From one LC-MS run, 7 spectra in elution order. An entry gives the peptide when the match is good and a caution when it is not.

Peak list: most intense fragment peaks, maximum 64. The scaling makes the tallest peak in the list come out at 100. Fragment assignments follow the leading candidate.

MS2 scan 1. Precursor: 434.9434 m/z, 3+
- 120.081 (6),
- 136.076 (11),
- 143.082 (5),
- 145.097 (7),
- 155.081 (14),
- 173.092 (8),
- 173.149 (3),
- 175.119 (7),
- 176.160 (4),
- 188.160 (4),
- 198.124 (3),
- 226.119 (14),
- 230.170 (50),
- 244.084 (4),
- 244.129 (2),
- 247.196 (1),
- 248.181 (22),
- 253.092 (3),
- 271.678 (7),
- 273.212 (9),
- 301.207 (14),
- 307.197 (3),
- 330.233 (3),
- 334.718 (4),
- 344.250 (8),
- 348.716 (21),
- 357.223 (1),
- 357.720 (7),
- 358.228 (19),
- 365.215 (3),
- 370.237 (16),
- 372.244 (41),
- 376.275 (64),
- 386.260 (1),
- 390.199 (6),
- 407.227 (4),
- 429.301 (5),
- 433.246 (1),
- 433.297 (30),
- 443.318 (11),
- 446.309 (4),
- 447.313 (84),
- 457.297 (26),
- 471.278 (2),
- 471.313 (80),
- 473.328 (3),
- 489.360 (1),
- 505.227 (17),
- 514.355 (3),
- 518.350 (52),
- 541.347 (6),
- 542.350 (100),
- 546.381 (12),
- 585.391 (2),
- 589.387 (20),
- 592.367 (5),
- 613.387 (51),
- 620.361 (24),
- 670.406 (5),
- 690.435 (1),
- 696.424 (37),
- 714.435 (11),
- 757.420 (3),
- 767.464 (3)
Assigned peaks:
y1 +K[+229.1629]	376.275
y2 +A	447.313
y3 +A	518.350
y4 +A	589.387
y5 +T	690.435
b1 +[+229.1629]-A	301.207
b2 +A	372.244
b3 +V	471.313
b4 +A	542.350
b5 +A	613.387
b6 +T	714.435
y2-H2O	429.301
b6-H2O	696.424
b7-H2O	767.464
a1	273.212
a2	344.250
a3	443.318
a4	514.355
a5	585.391
int AA	143.082
int AT-CO	145.097
int AT-H2O	155.081
int AT	173.092
int AAT-H2O	226.119
int AAT	244.129
whole tag	230.170
Shortlist:
#1 [+229.1629]-AAVAATAAAK[+229.1629] - 0.99

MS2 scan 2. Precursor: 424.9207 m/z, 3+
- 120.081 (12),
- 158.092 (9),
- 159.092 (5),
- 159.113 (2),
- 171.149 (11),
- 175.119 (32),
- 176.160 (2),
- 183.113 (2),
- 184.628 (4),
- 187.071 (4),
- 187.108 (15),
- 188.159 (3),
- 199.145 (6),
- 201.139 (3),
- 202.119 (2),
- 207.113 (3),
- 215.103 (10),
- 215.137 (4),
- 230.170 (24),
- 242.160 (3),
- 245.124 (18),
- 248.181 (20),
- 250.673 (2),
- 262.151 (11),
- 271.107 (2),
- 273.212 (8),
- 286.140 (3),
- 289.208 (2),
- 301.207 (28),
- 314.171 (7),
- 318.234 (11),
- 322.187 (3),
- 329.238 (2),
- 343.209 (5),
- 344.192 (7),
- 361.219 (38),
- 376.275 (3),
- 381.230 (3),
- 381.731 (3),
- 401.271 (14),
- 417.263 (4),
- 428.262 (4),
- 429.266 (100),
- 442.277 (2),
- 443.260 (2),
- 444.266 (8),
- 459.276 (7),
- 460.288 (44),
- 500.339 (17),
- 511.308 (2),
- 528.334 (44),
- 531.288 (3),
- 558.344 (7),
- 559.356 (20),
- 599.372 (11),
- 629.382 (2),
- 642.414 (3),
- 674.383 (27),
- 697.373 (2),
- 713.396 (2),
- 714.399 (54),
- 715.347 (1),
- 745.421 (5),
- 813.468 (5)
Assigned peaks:
y1 +R	175.119
y2 +S	262.151
y3 +V	361.219
y4 +V	460.288
y5 +V	559.356
y6 +D	674.383
y7 +A	745.421
b1 +[+229.1629]-A	301.207
b2 +Q	429.266
b3 +V	528.334
b4 +A	599.372
b5 +D	714.399
b6 +V	813.468
y1-NH3	158.092
y2-NH3	245.124
y3-H2O	343.209
y3-NH3	344.192
y4-H2O	442.277
y4-NH3	443.260
b3-NH3	511.308
b5-NH3	697.373
a1	273.212
a2	401.271
a3	500.339
int VS-CO	159.113
int VV-CO	171.149
int AD	187.071
int VS	187.108
int VV	199.145
int DV	215.103
int VAD	286.140
int DVV	314.171
whole tag	230.170
Shortlist:
#1 [+229.1629]-AQVADVVVSR - 0.99

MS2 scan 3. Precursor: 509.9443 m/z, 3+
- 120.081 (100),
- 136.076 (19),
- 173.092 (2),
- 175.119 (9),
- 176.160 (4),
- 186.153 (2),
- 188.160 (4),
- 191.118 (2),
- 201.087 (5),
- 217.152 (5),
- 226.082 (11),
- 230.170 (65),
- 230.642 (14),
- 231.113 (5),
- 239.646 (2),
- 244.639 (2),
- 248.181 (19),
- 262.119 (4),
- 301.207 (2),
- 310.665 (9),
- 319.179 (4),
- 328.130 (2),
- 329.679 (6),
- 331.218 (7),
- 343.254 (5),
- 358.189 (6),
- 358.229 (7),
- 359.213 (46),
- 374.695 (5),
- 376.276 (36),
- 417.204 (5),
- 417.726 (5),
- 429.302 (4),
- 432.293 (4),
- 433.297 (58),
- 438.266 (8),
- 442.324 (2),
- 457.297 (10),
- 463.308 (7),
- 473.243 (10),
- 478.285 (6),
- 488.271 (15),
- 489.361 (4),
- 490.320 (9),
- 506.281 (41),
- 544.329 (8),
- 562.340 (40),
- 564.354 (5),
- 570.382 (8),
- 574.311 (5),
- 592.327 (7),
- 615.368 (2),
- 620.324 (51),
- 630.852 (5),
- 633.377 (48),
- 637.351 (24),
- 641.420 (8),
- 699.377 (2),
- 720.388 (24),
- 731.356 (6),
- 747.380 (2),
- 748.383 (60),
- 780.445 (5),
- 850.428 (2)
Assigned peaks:
y1 +K[+229.1629]	376.276
y2 +G	433.297
y2 2+	217.152
y3 +E	562.340
y4 +A	633.377
y5 +F	780.445
b1 +[+229.1629]-E	359.213
b2 +F	506.281
b3 +N	620.324
b4 +Q	748.383
y3-H2O	544.329
y4-H2O	615.368
b2-H2O	488.271
b4-NH3	731.356
a1	331.218
a2	478.285
a3	592.327
a4	720.388
int AE-CO	173.092
int AE	201.087
int FN	262.119
F immonium	120.081
whole tag	230.170
Shortlist:
#1 [+229.1629]-EFNQFAEGK[+229.1629] - 0.99

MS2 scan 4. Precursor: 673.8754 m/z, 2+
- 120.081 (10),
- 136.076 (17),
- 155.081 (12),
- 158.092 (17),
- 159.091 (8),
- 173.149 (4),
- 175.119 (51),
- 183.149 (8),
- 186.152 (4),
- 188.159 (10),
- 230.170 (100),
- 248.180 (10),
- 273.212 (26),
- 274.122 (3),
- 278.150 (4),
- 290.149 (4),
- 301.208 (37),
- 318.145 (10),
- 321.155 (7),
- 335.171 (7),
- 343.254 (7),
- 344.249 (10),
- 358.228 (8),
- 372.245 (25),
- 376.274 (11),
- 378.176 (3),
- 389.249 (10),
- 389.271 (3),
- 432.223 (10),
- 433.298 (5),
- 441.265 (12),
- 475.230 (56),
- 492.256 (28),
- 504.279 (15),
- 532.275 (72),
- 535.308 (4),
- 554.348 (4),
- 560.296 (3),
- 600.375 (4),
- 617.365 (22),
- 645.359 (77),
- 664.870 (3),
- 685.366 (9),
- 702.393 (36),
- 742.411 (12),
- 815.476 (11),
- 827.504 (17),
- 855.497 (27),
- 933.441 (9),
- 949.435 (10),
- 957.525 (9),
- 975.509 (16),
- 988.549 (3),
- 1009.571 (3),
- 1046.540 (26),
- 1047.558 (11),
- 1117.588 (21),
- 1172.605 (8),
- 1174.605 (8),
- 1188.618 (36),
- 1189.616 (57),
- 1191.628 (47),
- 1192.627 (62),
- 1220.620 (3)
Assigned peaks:
y1 +R	175.119
y4 +PGY	492.256
y6 +PL	702.393
y7 +L	815.476
y8 +C[+57.0215]	975.509
y9 +A	1046.540
b1 +[+229.1629]-A	301.208
b2 +A	372.245
b3 +C[+57.0215]	532.275
b4 +L	645.359
b5 +P	742.411
b6 +L	855.497
b8 +PG	1009.571
y1-NH3	158.092
y2-NH3	321.155
y3-NH3	378.176
y4-NH3	475.230
y6-NH3	685.366
a1	273.212
a2	344.249
a3	504.279
a4	617.365
a6	827.504
prec-H2O 2+	664.870
int PG	155.081
int C[+57.0215]L	274.122
int PGY	318.145
Y immonium	136.076
whole tag	230.170
Shortlist:
#1 [+229.1629]-AAC[+57.0215]LPLPGYR - 0.99

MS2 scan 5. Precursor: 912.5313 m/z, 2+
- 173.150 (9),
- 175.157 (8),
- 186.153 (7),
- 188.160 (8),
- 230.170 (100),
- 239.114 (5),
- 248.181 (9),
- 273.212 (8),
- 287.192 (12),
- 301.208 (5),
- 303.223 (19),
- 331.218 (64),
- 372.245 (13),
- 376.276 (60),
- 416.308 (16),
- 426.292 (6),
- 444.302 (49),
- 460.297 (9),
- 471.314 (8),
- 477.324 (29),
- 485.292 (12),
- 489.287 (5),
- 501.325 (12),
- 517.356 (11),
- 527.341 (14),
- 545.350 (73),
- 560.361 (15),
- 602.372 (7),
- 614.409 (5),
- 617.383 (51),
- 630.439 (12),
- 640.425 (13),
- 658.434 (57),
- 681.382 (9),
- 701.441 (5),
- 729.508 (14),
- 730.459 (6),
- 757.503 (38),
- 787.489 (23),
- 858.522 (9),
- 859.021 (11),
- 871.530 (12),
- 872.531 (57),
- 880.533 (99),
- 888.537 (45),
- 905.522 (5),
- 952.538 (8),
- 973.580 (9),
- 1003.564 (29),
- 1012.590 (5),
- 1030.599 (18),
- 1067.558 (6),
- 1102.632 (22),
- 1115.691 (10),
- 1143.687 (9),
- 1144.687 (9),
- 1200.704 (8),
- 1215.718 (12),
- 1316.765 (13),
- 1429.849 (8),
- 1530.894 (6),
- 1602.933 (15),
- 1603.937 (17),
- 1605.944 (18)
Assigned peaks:
y1 +K[+229.1629]	376.276
y2 +T	477.324
y4 +GM[+15.9949]	681.382
y7 +TGI	952.538
y8 +D	1067.558
b1 +[+229.1629]-T	331.218
b2 +L	444.302
b3 +T	545.350
b4 +I	658.434
b5 +V	757.503
b6 +D	872.531
b7 +T	973.580
b8 +G	1030.599
b9 +I	1143.687
b10 +G	1200.704
y2-NH3	460.297
y3-CH4SO	560.361
y4-CH4SO	617.383
y6-CH4SO	787.489
y7-CH4SO	888.537
y8-CH4SO	1003.564
y9-CH4SO	1102.632
y10-CH4SO	1215.718
y11-CH4SO	1316.765
y12-CH4SO	1429.849
b2-H2O	426.292
b3-H2O	527.341
b4-H2O	640.425
b8-H2O	1012.590
a1	303.223
a2	416.308
a3	517.356
a4	630.439
a5	729.508
a9	1115.691
prec-CH4SO 2+	880.533
whole tag	230.170
b9 M+1	1144.687
Shortlist:
#1 [+229.1629]-TLTIVDTGIGM[+15.9949]TK[+229.1629] - 0.50
#2 [+229.1629]-TLTLVDTGIGM[+15.9949]TK[+229.1629] - 0.50

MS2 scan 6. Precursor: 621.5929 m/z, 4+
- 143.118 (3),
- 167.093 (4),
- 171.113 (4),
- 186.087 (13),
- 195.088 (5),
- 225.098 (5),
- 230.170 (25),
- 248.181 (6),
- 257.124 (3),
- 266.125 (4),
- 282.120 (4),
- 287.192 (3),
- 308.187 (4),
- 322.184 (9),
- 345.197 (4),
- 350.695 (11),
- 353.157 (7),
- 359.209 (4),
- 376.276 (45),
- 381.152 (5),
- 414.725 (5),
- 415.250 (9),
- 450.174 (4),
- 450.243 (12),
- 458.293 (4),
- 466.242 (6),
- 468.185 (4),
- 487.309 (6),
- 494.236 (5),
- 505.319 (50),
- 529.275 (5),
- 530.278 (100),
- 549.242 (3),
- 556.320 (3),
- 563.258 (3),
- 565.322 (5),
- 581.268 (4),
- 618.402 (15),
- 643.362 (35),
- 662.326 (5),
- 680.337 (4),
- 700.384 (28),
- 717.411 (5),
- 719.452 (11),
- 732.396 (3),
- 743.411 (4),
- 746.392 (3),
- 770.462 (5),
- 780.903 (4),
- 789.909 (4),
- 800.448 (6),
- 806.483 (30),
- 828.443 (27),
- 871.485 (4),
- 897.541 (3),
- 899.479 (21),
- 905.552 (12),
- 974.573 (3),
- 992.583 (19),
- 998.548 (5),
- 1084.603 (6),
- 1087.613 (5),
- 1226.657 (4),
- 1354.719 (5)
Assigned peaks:
y1 +K[+229.1629]	376.276
y2 +E	505.319
y3 +L	618.402
y4 +T	719.452
y5 +S	806.483
y6 +V	905.552
y7 +S	992.583
y8 2+ +H	565.322
y12 2+	743.411
b1 +[+229.1629]-G	287.192
b2 +Q	415.250
b3 +D	530.278
b4 +L	643.362
b5 +G	700.384
b6 +Q	828.443
b7 +A	899.479
b8 +V	998.548
b10 +LD	1226.657
b12 +AG	1354.719
b13 2+ +H	746.392
b14 2+ +S	789.909
y2-H2O	487.309
y7-H2O	974.573
y8-H2O 2+	556.320
b14-H2O 2+	780.903
a6	800.448
a7	871.485
int LG-CO	143.118
int GH-CO	167.093
int LG	171.113
int GQ	186.087
int GH	195.088
int HS	225.098
int GQA	257.124
int AGH	266.125
int GHS	282.120
int AGHS	353.157
int DAGH	381.152
whole tag	230.170
Shortlist:
#1 [+229.1629]-GQDLGQAVLDAGHSVSTLEK[+229.1629] - 0.99

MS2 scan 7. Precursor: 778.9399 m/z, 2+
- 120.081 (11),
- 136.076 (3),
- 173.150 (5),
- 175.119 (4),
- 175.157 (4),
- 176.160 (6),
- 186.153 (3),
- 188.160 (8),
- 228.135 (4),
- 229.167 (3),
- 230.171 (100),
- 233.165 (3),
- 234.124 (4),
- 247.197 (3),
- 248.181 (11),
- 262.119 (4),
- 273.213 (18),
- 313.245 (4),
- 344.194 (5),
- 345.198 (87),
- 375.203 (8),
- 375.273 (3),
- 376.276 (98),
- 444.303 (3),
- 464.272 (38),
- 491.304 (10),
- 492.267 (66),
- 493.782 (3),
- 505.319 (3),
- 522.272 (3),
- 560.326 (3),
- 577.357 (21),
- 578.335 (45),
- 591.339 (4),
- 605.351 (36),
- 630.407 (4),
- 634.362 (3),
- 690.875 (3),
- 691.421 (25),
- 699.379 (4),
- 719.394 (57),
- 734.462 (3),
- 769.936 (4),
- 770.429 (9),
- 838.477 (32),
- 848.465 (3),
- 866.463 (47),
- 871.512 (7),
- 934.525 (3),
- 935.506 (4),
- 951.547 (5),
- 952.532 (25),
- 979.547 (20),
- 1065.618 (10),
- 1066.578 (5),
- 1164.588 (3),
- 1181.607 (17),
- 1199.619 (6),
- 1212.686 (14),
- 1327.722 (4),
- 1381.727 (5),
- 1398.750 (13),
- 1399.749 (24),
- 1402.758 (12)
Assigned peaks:
y1 +K[+229.1629]	376.276
y2 +D	491.304
y3 +S	578.335
y4 +I	691.421
y6 +NF	952.532
y7 +I	1065.618
y8 +F	1212.686
b1 +[+229.1629]-D	345.198
b2 +F	492.267
b3 +I	605.351
b4 +N	719.394
b5 +F	866.463
b6 +I	979.547
b7 +S	1066.578
b8 +D	1181.607
y3-H2O	560.326
y6-H2O	934.525
y6-NH3	935.506
b8-NH3	1164.588
a2	464.272
a3	577.357
a6	951.547
prec-H2O 2+	769.936
prec-NH3 2+	770.429
int IN	228.135
int NF-CO	234.124
int NF	262.119
int FIN	375.203
int FINF	522.272
F immonium	120.081
whole tag	230.171
Shortlist:
#1 [+229.1629]-DFINFISDK[+229.1629] - 0.99

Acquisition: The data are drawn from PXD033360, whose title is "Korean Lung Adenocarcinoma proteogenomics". The sample was prepared from Homo sapiens. Sample conditions: material: lung tissue; clinical group: never-smoker lung adenocarcinoma without EGFR or ALK alteration; extract: tryptic peptides, high-pH reversed-phase fraction, global proteome; fraction: 13. Proteolysis: trypsin. Which instrument and fragmentation? Q Exactive and HCD.